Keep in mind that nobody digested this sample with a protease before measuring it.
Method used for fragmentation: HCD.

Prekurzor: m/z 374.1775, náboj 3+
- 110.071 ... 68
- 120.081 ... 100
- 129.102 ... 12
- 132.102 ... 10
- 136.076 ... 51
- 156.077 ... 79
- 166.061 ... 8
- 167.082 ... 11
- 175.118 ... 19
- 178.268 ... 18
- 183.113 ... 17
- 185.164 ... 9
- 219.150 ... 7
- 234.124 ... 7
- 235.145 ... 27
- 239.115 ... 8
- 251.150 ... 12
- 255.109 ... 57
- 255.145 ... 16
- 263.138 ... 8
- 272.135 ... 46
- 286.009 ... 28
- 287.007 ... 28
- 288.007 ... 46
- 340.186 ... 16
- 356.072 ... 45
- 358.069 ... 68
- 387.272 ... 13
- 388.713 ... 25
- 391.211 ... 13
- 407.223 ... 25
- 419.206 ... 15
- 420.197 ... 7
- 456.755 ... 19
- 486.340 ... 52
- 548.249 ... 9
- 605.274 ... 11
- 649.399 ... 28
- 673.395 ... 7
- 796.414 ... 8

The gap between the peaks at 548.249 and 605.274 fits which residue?
A residue mass of 57.021, that of glycine (G), matches the observed gap of 57.025.

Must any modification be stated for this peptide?
No, nothing to report.

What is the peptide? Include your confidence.
1. DRFEGNFVH 0.99

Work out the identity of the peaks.
156.077 y1, 255.145 y2, 272.135 b2, 419.206 b3, 548.249 b4, 605.274 b5, 255.109 b2-NH3, 391.211 a3, 110.071 Imm-H, 120.081 Imm-F

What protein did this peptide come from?
Histone-lysine N-methyltransferase SETD7 (SETD7, Q8WTS6), residues 34 to 42.